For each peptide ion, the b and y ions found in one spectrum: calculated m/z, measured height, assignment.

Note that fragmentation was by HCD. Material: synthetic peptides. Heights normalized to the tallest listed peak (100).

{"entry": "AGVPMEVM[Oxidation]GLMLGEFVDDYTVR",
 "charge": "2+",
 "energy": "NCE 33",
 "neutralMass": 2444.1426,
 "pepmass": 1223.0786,
 "Mz": [175.119, 228.134, 274.187, 325.187, 375.235, 456.228, 538.298, 585.270, 653.325, 684.339, 768.352, 867.421, 1014.489, 1143.532, 1200.553, 1313.637, 1444.678, 1557.762, 1614.783, 1761.819],
 "i": [41, 11, 9, 13, 13, 6, 66, 16, 72, 7, 20, 12, 30, 12, 100, 57, 48, 7, 32, 10],
 "ann": ["y1", "b3", "y2", "b4", "y3", "b5", "y4", "b6", "y5", "b7", "y6", "y7", "y8", "y9", "y10", "y11", "y12", "y13", "y14", "y15"]}

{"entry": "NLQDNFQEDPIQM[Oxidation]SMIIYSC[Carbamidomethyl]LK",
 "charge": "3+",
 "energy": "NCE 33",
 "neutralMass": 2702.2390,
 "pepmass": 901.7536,
 "Mz": [147.113, 228.134, 260.197, 356.193, 471.220, 585.263, 732.331, 860.390, 989.432, 1104.459, 1201.512, 1314.596],
 "i": [74, 66, 58, 47, 55, 38, 98, 29, 26, 100, 19, 32],
 "ann": ["y1", "b2", "y2", "b3", "b4", "b5", "b6", "b7", "b8", "b9", "b10", "b11"]}

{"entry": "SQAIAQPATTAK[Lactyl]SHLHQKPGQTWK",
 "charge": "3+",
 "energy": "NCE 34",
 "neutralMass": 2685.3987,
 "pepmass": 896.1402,
 "Mz": [147.113, 287.135, 400.219, 471.256, 555.296, 599.315, 619.320, 696.367, 716.373, 767.405, 868.452, 960.508, 969.500, 1040.537],
 "i": [100, 40, 64, 56, 36, 42, 40, 91, 52, 90, 53, 36, 99, 36],
 "ann": ["y1", "b3", "b4", "b5", "y9++", "b6", "y5", "b7", "y6", "b8", "b9", "y16++", "b10", "b11"]}

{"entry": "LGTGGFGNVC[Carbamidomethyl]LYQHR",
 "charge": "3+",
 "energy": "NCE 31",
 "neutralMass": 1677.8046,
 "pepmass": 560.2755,
 "Mz": [171.113, 175.119, 302.154, 312.178, 329.182, 438.711, 440.236, 488.245, 533.272, 573.777, 603.300, 647.311, 675.822, 704.333, 704.336, 716.384, 783.368, 876.414, 975.483, 1089.526, 1146.547, 1293.616],
 "i": [100, 35, 5, 9, 2, 1, 9, 1, 2, 1, 13, 5, 1, 4, 4, 13, 9, 18, 6, 1, 3, 1],
 "ann": ["b2", "y1", "y4++", "y2", "b4", "y6++", "y3", "y7++", "b6", "y9++", "y4", "y10++", "y11++", "y12++", "b8", "y5", "y14++", "y6", "y7", "y8", "y9", "y10"]}

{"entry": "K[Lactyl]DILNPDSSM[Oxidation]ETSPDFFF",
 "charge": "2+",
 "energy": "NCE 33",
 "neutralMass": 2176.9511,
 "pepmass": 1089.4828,
 "Mz": [166.086, 313.155, 316.150, 429.234, 542.318, 656.361, 672.303, 759.335, 955.473, 1506.663],
 "i": [7, 40, 63, 100, 25, 32, 21, 7, 4, 4],
 "ann": ["y1", "y2", "b2", "b3", "b4", "b5", "y5", "y6", "b8", "b13"]}

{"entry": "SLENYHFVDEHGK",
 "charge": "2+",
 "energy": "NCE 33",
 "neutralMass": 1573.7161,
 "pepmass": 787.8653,
 "Mz": [147.113, 201.123, 204.134, 330.166, 341.193, 444.209, 446.203, 470.236, 484.733, 566.265, 585.263, 607.272, 623.286, 684.331, 686.302, 687.807, 744.331, 831.400, 891.400, 968.458, 990.468, 1105.495, 1131.522, 1234.537, 1245.565, 1371.596, 1374.607],
 "i": [20, 68, 56, 20, 51, 17, 16, 51, 33, 10, 36, 19, 22, 41, 21, 26, 39, 100, 37, 98, 17, 43, 31, 33, 26, 8, 22],
 "ann": ["y1", "b2", "y2", "b3", "y3", "b4", "b7++", "y4", "y8++", "y9++", "y5", "b5", "y10++", "y6", "b11++", "y11++", "b6", "y7", "b7", "y8", "b8", "b9", "y9", "b10", "y10", "b11", "y11"]}

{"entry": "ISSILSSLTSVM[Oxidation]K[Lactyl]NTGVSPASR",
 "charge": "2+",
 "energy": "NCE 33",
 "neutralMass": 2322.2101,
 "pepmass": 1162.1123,
 "Mz": [175.119, 201.123, 288.155, 430.241, 517.273, 854.445],
 "i": [100, 70, 57, 79, 74, 44],
 "ann": ["y1", "b2", "b3", "y4", "y5", "b16++"]}

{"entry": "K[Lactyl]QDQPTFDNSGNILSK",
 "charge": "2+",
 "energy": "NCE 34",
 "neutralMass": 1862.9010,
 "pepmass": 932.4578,
 "Mz": [147.113, 234.145, 329.182, 347.229, 444.209, 460.313, 572.267, 631.377, 832.452, 947.479, 1094.548, 1195.595, 1292.648, 1535.734],
 "i": [20, 29, 98, 26, 54, 15, 25, 15, 27, 14, 14, 16, 100, 12],
 "ann": ["y1", "y2", "b2", "y3", "b3", "y4", "b4", "y6", "y8", "y9", "y10", "y11", "y12", "y14"]}

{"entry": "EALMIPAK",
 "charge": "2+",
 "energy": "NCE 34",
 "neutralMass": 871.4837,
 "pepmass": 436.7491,
 "Mz": [147.113, 201.087, 218.150, 314.171, 315.203, 428.287, 559.327, 672.411],
 "i": [24, 6, 16, 2, 100, 26, 14, 5],
 "ann": ["y1", "b2", "y2", "b3", "y3", "y4", "y5", "y6"]}

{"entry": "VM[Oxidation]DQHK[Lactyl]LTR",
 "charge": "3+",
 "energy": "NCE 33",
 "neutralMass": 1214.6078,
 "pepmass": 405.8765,
 "Mz": [175.119, 276.167, 363.716, 389.251, 427.746, 485.259, 558.777, 589.367, 726.426, 854.484],
 "i": [60, 35, 47, 59, 15, 24, 20, 100, 66, 12],
 "ann": ["y1", "y2", "y5++", "y3", "y6++", "y7++", "y8++", "y4", "y5", "y6"]}

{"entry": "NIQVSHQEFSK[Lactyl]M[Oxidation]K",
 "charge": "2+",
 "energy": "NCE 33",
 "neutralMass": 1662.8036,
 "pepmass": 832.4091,
 "Mz": [147.113, 228.134, 294.148, 356.193, 455.261, 494.264, 542.293, 561.766, 581.296, 605.282, 654.816, 679.352, 718.846, 728.365, 775.388, 807.411, 857.407, 936.453, 985.466, 1083.522, 1122.525, 1170.554, 1209.557, 1308.625, 1370.670, 1436.684],
 "i": [26, 92, 45, 100, 19, 12, 8, 6, 22, 5, 8, 19, 19, 20, 9, 17, 15, 25, 27, 20, 24, 17, 57, 24, 8, 18],
 "ann": ["y1", "b2", "y2", "b3", "b4", "y3", "b5", "y8++", "y4", "y9++", "y10++", "b6", "y11++", "y5", "y12++", "b7", "y6", "b8", "y7", "b9", "y8", "b10", "y9", "y10", "b11", "y11"]}

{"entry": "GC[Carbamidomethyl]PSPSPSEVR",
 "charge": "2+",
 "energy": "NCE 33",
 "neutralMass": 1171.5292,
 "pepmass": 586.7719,
 "Mz": [175.119, 274.187, 337.677, 403.230, 490.262, 499.197, 586.229, 674.347],
 "i": [27, 2, 10, 3, 8, 5, 2, 100],
 "ann": ["y1", "y2", "y6++", "y3", "y4", "b5", "b6", "y6"]}

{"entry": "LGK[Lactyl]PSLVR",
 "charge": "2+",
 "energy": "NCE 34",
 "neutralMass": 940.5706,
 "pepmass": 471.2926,
 "Mz": [171.113, 175.119, 286.182, 371.229, 387.271, 474.303, 571.356, 771.472, 828.494],
 "i": [15, 19, 21, 4, 3, 14, 100, 12, 47],
 "ann": ["b2", "y1", "y5++", "b3", "y3", "y4", "y5", "y6", "y7"]}

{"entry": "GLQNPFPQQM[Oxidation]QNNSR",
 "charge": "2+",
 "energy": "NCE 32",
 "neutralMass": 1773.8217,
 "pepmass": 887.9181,
 "Mz": [171.113, 175.119, 299.171, 376.194, 413.214, 490.237, 510.267, 559.754, 618.295, 633.288, 657.336, 681.815, 754.388, 765.331, 859.407, 893.389, 1021.448, 1118.501, 1265.569, 1362.622, 1476.665],
 "i": [24, 38, 22, 9, 15, 14, 6, 82, 21, 10, 6, 29, 1, 8, 3, 8, 9, 100, 9, 19, 1],
 "ann": ["b2", "y1", "b3", "y3", "b4", "y4", "b5", "y9++", "y5", "y10++", "b6", "y11++", "b7", "y6", "y14++", "y7", "y8", "y9", "y10", "y11", "y12"]}